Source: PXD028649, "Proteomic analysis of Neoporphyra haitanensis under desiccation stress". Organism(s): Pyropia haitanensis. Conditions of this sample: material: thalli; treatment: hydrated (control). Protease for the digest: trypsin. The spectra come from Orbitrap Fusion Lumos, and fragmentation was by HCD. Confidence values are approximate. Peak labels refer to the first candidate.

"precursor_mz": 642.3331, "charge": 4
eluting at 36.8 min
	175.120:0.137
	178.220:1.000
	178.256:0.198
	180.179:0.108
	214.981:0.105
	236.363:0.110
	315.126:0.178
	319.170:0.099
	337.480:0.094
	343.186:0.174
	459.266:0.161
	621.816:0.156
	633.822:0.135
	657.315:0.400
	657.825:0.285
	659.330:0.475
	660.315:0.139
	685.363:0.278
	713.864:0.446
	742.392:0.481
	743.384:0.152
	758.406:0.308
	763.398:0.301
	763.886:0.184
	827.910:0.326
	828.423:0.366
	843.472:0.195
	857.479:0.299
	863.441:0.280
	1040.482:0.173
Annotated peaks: 175.12 [y1] | 459.27 [y4] | 685.36 [y6] | 343.19 [y6²⁺] | 742.39 [y7] | 657.32 [b11²⁺] | 713.86 [b12²⁺] | 763.40 [b13²⁺] | 827.91 [b14²⁺] | 863.44 [b15²⁺]
Likeliest peptide: RVDLYENNHTAIVEAVGPELGNR, probability 90%
Theoretical neutral mass: 2565.2936 Da | Mass error: +3.8 ppm | Intensity explained: 39% | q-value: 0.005 | Neutral mass: 2565.303 Da | Stretches of unproven order: R1-A11, P18-E19, L20-N22